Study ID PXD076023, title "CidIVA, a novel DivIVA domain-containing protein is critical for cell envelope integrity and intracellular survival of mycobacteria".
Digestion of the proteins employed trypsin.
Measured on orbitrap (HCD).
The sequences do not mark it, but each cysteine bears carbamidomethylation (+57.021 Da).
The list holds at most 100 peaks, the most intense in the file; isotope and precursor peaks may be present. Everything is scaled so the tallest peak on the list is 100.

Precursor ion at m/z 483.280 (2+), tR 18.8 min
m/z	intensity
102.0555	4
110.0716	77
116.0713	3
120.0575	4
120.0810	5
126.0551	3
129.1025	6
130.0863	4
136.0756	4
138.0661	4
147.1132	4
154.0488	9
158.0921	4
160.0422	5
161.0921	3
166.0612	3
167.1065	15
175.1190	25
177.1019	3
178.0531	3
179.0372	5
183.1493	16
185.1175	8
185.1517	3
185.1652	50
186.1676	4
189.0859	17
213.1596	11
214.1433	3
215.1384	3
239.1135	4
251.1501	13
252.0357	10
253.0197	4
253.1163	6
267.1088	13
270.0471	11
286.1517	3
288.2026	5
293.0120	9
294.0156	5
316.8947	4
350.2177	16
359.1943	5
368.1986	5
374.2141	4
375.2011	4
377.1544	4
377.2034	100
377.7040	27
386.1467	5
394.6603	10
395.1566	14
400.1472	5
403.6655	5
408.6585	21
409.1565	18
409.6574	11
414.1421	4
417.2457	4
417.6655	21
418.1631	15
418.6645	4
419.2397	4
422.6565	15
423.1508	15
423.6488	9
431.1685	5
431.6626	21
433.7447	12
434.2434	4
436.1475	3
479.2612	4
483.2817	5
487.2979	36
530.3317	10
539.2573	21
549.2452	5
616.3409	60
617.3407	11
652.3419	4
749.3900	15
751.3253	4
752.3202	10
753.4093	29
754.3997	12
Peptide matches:
- VLHELAQR - very high, 99%
Modified residues: none
Backbone bonds with an ion: 6 of 7
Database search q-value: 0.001
Stretches of unproven order: A6-Q7
Interpreted peaks: 175.1190 y1, 374.2141 y3, 487.2979 y4, 616.3409 y5, 377.2034 y6²⁺, 433.7447 y7²⁺, 213.1596 b2, 350.2177 b3, 479.2612 b4, 158.0921 y1-NH3, 286.1517 y2-NH3, 368.1986 y6-H2O²⁺, 185.1652 a2, 483.2817 precursor²⁺, 239.1135 HE-CO internal, 251.1501 LH internal, 267.1088 HE internal, 102.0555 imm. E, 110.0716 imm. H, 186.1676 a2 13C, 377.7040 y6²⁺ 13C, 434.2434 y7²⁺ 13C, 617.3407 y5 13C